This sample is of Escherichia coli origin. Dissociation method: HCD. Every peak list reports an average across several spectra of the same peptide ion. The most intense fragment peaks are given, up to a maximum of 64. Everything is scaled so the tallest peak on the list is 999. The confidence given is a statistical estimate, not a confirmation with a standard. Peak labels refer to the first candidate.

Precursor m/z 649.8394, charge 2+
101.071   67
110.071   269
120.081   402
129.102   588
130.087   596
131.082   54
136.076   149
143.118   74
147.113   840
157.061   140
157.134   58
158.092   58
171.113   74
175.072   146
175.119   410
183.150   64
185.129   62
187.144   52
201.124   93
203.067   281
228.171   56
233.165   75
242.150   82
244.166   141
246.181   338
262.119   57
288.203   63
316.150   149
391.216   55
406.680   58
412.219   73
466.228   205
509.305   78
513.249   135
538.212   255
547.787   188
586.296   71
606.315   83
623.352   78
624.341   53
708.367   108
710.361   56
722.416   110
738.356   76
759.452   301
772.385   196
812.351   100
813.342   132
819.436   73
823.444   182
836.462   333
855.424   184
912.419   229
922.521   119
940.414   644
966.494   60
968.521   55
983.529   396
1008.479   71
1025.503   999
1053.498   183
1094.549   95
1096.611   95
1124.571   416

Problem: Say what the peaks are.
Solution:
- 509.305: y5
- 623.352: y6 +N
- 722.416: y7 +V
- 836.462: y8 +N
- 983.529: y9 +F
- 1096.611: y10 +L
- 203.067: b2 +SD
- 316.150: b3 +L
- 819.436: y8-NH3
- 966.494: y9-NH3
- 175.072: a2
- 242.150: internal AGI
- 120.081: Imm-F

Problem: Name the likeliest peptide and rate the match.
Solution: SDLFNVNAGIVK + a sodium ion in place of a proton (+21.982 Da) (site open)
P(correct): 99%
Not ruled out: n/a

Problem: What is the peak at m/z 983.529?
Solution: The ion y9 gives the peak at m/z 983.529; it corresponds to the last 9 residues (FNVNAGIVK), charge 1+.